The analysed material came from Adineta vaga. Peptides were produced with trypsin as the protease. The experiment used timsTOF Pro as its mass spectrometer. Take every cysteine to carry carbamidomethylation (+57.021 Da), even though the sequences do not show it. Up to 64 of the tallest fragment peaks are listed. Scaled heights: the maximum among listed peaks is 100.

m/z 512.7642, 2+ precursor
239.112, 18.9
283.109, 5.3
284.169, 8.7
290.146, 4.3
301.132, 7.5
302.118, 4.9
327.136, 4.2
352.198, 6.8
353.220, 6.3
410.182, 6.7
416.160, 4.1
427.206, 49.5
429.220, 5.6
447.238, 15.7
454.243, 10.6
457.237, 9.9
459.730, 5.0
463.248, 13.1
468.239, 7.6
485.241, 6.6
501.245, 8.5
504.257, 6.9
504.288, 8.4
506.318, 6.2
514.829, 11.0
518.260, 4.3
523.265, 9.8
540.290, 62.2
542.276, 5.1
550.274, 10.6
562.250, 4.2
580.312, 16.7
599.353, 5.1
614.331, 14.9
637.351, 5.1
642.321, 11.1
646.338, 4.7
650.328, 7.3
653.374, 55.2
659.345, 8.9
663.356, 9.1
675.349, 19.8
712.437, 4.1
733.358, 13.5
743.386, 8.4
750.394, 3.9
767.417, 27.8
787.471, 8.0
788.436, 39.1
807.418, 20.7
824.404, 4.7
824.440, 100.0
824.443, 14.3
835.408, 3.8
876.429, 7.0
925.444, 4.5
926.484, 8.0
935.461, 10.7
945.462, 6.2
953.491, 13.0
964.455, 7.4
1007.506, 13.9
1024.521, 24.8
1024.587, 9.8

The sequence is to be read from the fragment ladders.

The 2+ precursor at m/z 512.7642 corresponds to a neutral mass of 1023.514 Da.

The y series is read from the C-terminus and starts from water plus a proton (19.018):
y2 290.146: +271.128 = a gap (could be D + R, in either order)
y3 427.206: +137.060 = H
y4 540.290: +113.084 = L/I
y5 653.374: +113.084 = L/I
y6 767.417: +114.043 = N
y7 824.440: +57.023 = G
y8 953.491: +129.051 = E
Interval from the last y ion to the full peptide (MH+): 71.03 = A

The steps fix AEGNLLH{271.128}, where a mass stands for residues that they leave open. Leu and Ile weigh the same, so both are written L.

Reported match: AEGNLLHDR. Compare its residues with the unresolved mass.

The gap of 271.128 is DR, calculated 271.128.
The peptide's calculated mass is 1023.510 Da.

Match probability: 0.99
Labelled peaks: y2 290.146 | y3-NH3 410.182 | y3 427.206 | y8-H2O(2+) 468.239 | b5 485.241 | parent-NH3(2+) 504.257 | y4-NH3 523.265 | y4 540.290 | b6-H2O 580.312 | y5 653.374 | y6-NH3 750.394 | y6 767.417 | y7-NH3 807.418 | y7 824.440 | y8 953.491 | parent 1024.521